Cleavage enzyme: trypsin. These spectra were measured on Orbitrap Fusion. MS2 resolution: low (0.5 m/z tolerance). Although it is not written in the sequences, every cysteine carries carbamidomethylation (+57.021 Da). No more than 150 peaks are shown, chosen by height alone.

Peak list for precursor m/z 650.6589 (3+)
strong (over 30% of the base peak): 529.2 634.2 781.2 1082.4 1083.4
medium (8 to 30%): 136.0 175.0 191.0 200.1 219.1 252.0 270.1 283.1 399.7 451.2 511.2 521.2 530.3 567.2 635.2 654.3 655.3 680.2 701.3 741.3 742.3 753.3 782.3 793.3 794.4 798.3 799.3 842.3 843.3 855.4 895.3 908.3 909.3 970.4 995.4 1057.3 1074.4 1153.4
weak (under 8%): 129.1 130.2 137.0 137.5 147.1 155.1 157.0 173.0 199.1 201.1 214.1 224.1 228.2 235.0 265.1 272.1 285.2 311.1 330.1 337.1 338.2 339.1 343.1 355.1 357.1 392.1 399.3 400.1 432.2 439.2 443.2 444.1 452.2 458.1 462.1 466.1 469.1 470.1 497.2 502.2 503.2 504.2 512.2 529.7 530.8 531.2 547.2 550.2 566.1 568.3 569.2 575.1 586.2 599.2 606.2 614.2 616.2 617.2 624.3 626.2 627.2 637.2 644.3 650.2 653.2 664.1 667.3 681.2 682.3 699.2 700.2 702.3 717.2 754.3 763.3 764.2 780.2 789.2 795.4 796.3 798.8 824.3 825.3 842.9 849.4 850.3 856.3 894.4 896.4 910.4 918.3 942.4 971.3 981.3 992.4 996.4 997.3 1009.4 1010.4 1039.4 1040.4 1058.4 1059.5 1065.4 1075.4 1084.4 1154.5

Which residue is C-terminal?
R, arginine.

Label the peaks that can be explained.
529.2: y5, 781.2: b7, 634.2: b6, 252.0: b2, 855.4: y9, 782.3: b7 13C, 798.3: y8, 175.0: y1, 399.7: y8^2, 701.3: y7, 654.3: b13^2, 521.2: b5, 511.2: y5-18, 635.2: b6 13C, 753.3: a7, 894.4: b8, 644.3: y6, 432.2: y4, 702.3: y7 13C, 856.3: y9 13C, 224.1: a2, 981.3: b9

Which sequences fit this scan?
HNPDGIFLSNGPGDPSAVR
Estimated confidence: 0.90

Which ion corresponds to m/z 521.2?
The peak at m/z 521.2 is assigned to b5, which represents the first 5 residues (HNPDG), charge 1+.

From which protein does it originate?
Carbamoyl phosphate synthase small chain (carA, Q112P0), residues 233 to 251.

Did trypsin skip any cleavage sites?
Zero.